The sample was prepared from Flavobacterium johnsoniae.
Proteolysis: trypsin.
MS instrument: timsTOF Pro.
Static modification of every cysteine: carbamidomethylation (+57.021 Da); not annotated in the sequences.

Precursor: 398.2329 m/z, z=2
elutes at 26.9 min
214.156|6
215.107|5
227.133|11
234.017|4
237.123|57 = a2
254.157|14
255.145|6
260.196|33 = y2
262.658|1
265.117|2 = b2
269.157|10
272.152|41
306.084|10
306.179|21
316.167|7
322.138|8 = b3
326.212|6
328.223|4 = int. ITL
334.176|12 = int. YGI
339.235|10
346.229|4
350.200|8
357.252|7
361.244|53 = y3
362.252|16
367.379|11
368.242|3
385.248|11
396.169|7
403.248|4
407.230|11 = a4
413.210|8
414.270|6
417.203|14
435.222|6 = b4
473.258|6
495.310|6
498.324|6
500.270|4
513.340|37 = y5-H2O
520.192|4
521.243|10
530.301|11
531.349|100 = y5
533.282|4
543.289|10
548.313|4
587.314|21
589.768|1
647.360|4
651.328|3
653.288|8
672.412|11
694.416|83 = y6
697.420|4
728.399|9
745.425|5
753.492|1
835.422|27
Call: TYGITLK
Conf.: 90%
Modified residues: none; Formula: C37H62N8O11; Calculated monoisotopic mass: 794.4538 Da; Explained intensity: 50%; Protein match: Iron complex outermembrane recepter protein (SAMN05444388_113106, A0A1M5UDH3); Precursor neutral mass: 794.451 Da; Order taken from the database: L6-K7